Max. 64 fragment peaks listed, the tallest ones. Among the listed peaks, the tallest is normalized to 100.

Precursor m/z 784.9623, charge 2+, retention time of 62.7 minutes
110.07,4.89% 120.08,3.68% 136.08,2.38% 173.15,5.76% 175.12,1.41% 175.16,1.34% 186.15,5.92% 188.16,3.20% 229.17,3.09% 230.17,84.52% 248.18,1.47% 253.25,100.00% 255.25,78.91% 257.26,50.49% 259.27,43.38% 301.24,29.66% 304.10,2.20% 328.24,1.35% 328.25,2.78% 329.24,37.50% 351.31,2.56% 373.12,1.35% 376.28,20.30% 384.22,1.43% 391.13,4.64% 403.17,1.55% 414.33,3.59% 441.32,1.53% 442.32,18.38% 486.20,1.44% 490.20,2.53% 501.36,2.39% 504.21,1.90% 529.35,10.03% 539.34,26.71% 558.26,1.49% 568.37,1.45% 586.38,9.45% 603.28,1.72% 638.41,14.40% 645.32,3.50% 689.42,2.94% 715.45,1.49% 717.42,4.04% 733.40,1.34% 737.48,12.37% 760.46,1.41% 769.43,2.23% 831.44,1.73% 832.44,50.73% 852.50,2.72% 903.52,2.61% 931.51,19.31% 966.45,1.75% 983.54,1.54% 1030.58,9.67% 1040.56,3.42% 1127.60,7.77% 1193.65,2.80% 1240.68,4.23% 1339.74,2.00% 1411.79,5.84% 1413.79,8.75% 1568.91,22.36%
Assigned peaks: y1 = 376.28, y2 = 539.34, y3 = 638.41, y4 = 737.48, y5 = 852.50, y6 = 983.54, y7 = 1040.56, y8 = 1127.60, y9 = 1240.68, b1 = 329.24, b2 = 442.32, b3 = 529.35, b4 = 586.38, b5 = 717.42, b6 = 832.44, b7 = 931.51, b8 = 1030.58, b9 = 1193.65, b4-18 = 568.37, a1 = 301.24, a2 = 414.33, a3 = 501.36, a5 = 689.42, a7 = 903.52, precursor = 1568.91, int. GMD = 304.10, int. SGMD = 391.13, int. GMDV = 403.17, imm(Y) = 136.08, whole tag = 230.17
Hits:
- (tmt)-VLSGMDVVYK(tmt) | secure
Modifications: a TMT 6/10/11-plex tag on the N-terminus and a TMT 6/10/11-plex tag on K10; Elemental formula: C66[13C]8H123N13[15N]2O19S; Calculated mass: 1567.9049 Da; Matched intensity: 54%; Cleavages seen: 9 of 9; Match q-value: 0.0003; From protein: Peptidyl-prolyl cis-trans isomerase (KIW84_054515, A0A9D4WVJ0); Observed mass: 1567.910 Da; Residues the ladder does not order: none

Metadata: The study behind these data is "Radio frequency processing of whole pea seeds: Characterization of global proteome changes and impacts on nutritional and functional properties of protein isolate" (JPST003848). The analysed material came from Lathyrus oleraceus subsp. oleraceus. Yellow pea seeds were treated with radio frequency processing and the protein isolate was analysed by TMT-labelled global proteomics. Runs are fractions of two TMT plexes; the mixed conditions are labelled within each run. Sample details: material: seed protein isolate. The digesting enzyme was trypsin. MS instrument: Q Exactive.